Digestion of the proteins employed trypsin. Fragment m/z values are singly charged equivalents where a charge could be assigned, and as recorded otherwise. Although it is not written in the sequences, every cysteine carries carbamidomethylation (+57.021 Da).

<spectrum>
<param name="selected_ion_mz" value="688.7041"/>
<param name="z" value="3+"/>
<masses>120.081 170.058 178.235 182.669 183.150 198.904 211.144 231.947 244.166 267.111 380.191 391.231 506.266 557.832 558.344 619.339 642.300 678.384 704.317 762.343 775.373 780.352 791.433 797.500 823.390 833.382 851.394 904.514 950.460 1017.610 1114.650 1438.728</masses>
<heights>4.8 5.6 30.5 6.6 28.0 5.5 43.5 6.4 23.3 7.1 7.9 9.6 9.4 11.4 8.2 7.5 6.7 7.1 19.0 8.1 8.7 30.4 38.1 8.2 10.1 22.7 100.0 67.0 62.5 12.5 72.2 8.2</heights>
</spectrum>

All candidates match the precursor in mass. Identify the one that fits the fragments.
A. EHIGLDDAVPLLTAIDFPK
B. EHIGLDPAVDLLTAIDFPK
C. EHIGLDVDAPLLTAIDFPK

Answer A: EHIGLDDAVPLLTAIDFPK. Matched ions (b and y): 14 for A, 9 for B and 12 for C.

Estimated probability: 0.99
Labelled peaks: [(120.081, "F immonium"), (183.150, "int(PL-CO)"), (211.144, "int(PL)"), (244.166, "y2+"), (267.111, "b2+"), (380.191, "b3+"), (391.231, "y3+"), (506.266, "y4+"), (557.832, "y10++"), (619.339, "y5+"), (762.343, "b7-H2O+"), (780.352, "b7+"), (791.433, "y7+"), (823.390, "a8+"), (833.382, "b8-H2O+"), (851.394, "b8+"), (904.514, "y8+"), (950.460, "b9+"), (1017.610, "y9+"), (1114.650, "y10+")]